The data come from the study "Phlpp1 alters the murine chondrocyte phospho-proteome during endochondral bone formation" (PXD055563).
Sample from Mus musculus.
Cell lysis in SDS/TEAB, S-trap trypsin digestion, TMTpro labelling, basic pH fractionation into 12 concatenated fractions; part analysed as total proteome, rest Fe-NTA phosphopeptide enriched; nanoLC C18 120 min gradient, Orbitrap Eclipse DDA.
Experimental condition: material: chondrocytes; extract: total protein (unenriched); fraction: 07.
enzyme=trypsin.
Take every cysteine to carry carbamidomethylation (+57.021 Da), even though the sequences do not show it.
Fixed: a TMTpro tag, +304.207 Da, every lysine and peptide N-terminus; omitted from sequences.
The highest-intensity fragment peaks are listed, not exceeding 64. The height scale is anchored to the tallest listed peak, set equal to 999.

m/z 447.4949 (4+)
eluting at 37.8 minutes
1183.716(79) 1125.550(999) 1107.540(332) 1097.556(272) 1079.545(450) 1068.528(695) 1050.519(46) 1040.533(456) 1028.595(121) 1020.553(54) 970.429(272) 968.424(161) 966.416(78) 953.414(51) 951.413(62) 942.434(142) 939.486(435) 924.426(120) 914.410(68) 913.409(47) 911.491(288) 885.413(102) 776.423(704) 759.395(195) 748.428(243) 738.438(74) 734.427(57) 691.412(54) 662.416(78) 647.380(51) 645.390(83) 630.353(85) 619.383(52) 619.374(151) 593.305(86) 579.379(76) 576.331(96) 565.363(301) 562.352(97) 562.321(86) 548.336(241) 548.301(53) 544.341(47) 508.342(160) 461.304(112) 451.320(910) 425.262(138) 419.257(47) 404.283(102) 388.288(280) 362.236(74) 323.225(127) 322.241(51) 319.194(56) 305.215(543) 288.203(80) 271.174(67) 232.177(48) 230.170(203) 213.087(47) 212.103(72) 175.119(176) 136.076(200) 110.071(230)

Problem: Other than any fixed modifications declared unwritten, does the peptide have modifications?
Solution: Negative.

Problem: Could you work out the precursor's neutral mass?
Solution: With 1.00728 as the proton mass, (m/z − 1.00728) × 4 = 1785.950 Da.

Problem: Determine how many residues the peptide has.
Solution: Peptide length = 10 residues.

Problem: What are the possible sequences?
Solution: GREEYEGPNK
Confidence: firm, 99%

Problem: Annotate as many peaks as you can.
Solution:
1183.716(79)[?] 1125.550(999)[b7] 1107.540(332)[b7-H2O] 1097.556(272)[a7] 1079.545(450)[?] 1068.528(695)[b6] 1050.519(46)[b6-H2O] 1040.533(456)[a6] 1028.595(121)[?] 1020.553(54)[?] 970.429(272)[?] 968.424(161)[?] 966.416(78)[?] 953.414(51)[?] 951.413(62)[?] 942.434(142)[?] 939.486(435)[b5] 924.426(120)[?] 914.410(68)[?] 913.409(47)[?] 911.491(288)[a5] 885.413(102)[?] 776.423(704)[b4] 759.395(195)[b4-NH3] 748.428(243)[a4] 738.438(74)[?] 734.427(57)[?] 691.412(54)[?] 662.416(78)[y3] 647.380(51)[b3] 645.390(83)[y3-NH3] 630.353(85)[b3-NH3] 619.383(52)[a3] 619.374(151)[?] 593.305(86)[?] 579.379(76)[?] 576.331(96)[?] 565.363(301)[y2] 562.352(97)[?] 562.321(86)[?] 548.336(241)[y2-NH3] 548.301(53)[?] 544.341(47)[?] 508.342(160)[?] 461.304(112)[?] 451.320(910)[y1] 425.262(138)[?] 419.257(47)[?] 404.283(102)[?] 388.288(280)[?] 362.236(74)[b1] 323.225(127)[?] 322.241(51)[?] 319.194(56)[?] 305.215(543)[tag ion] 288.203(80)[?] 271.174(67)[?] 232.177(48)[?] 230.170(203)[?] 213.087(47)[?] 212.103(72)[PN internal] 175.119(176)[?] 136.076(200)[Imm-Y] 110.071(230)[?]

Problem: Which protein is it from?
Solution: Splicing factor, proline- and glutamine-rich (Sfpq, Q8VIJ6), residues 686 to 695.

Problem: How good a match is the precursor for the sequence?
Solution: Error -0.1 ppm vs. calculated m/z 447.4949.

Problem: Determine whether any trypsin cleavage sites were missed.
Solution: The enzyme failed to cut after R2, giving a count of 1.